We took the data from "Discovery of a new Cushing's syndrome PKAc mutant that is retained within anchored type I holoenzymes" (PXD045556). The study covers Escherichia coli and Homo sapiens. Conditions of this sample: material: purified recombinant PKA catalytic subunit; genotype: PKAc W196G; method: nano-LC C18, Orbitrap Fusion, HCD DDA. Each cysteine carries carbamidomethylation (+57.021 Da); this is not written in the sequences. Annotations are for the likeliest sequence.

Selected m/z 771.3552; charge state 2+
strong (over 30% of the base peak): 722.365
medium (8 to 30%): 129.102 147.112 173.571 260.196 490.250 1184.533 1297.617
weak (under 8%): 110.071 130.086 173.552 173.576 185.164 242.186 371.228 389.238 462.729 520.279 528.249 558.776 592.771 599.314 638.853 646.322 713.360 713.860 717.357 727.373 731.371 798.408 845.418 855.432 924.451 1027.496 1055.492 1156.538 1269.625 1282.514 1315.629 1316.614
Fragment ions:
147.112	y(1) +K
260.196	y(2) +L
389.238	y(3) +E
520.279	y(4) +M
599.314	b(5)
727.373	b(6) +Q
798.408	b(7) +A
855.432	b(8) +G
1282.514	b(11) +S[Phospho]ME
129.102	y(1)-H2O
130.086	y(1)-NH3
242.186	y(2)-H2O
371.228	y(3)-H2O
646.322	y(6)-H3PO4
717.357	y(7)-H3PO4
845.418	y(8)-H3PO4
558.776	y(10)-H3PO4²⁺
924.451	b(9)-H3PO4
462.729	b(9)-H3PO4²⁺
1055.492	b(10)-H3PO4
528.249	b(10)-H3PO4²⁺
1184.533	b(11)-H3PO4
592.771	b(11)-H3PO4²⁺
1297.617	b(12)-H3PO4
185.164	a(2)
722.365	prec-H3PO4²⁺
Proposed peptide: VIDRDQAGS[Phospho]MELK [near certain]
Chemical formula: C60H105N18O25PS; Matched intensity: 81%; Cleavages seen: 8 of 12; Neutral mass: 1540.696 Da; Order not shown by the fragments: V1-D5